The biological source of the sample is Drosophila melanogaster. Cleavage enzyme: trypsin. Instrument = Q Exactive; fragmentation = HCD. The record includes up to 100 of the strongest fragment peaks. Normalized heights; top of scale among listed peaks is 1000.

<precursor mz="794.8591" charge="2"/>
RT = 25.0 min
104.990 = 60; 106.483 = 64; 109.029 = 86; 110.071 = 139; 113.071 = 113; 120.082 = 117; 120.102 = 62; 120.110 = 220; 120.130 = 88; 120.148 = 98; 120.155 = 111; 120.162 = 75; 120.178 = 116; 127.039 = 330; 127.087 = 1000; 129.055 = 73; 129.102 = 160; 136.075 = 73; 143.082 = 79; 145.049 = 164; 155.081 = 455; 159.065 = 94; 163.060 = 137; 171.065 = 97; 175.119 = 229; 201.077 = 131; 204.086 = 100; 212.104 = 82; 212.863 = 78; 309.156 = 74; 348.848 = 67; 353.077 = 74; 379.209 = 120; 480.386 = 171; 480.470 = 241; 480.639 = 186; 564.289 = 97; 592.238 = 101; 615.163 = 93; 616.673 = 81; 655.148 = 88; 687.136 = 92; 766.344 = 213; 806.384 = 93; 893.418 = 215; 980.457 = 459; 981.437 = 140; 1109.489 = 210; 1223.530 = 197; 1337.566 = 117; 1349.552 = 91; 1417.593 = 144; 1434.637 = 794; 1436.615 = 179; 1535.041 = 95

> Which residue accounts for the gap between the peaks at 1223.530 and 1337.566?
Gap 114.036: asparagine (N), residue mass 114.043.

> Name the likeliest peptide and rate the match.
  GPPNNESSNQGQGFR	99%

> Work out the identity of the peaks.
175.119 → y1+
379.209 → y3+
564.289 → y5+
806.384 → y7+
893.418 → y8+
980.457 → y9+
1109.489 → y10+
1223.530 → y11+
1337.566 → y12+
1434.637 → y13+
766.344 → y14++
155.081 → b2+
1417.593 → y13-NH3+
592.238 → b6-NH3+
127.087 → a2+
212.104 → int PN
309.156 → int PPN
120.082 → imm F

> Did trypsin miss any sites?
Zero.